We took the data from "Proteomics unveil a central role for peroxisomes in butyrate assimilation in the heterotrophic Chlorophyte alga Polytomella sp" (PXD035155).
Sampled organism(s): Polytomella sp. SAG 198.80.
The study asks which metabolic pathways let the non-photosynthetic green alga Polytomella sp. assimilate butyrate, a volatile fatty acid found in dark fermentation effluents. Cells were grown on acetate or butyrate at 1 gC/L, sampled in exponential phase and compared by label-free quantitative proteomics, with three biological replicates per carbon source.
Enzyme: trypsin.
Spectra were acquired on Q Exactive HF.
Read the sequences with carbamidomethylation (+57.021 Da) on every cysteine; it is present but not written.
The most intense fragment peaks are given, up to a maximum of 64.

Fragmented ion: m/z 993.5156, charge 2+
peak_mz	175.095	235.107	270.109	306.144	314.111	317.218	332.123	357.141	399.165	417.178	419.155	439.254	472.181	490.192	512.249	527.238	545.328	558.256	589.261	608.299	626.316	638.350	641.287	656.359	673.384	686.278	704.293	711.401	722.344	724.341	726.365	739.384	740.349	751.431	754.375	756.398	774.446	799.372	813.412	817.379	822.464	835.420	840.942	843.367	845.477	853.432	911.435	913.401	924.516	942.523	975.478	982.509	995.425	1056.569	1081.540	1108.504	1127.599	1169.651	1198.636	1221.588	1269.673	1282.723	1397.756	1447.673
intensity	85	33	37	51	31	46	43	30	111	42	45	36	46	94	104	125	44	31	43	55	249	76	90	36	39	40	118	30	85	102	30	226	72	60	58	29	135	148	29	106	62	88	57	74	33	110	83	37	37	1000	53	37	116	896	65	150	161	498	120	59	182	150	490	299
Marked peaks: 270.109 is b3-18; 314.111 is int EW(+15.99)-18; 317.218 is y3; 332.123 is int EW(+15.99); 417.178 is int W(+15.99)VD; 419.155 is int SEW(+15.99); 472.181 is b4-18; 490.192 is b4; 545.328 is y5; 589.261 is b5; 626.316 is int PATQEV; 656.359 is y6-17; 673.384 is y6; 686.278 is b6-18; 704.293 is b6; 774.446 is y7; 799.372 is b7-18; 817.379 is b7; 840.942 is y15-18^2+; 845.477 is y8; 924.516 is y9-18; 942.523 is y9; 1056.569 is y10; 1169.651 is y11; 1282.723 is y12; 1397.756 is y13
Peptide matches:
- ASEW(+15.99)VDIINPATQEVLGK (0.75)
- anything else (0.25)
Precursor neutral mass: 1985.017 Da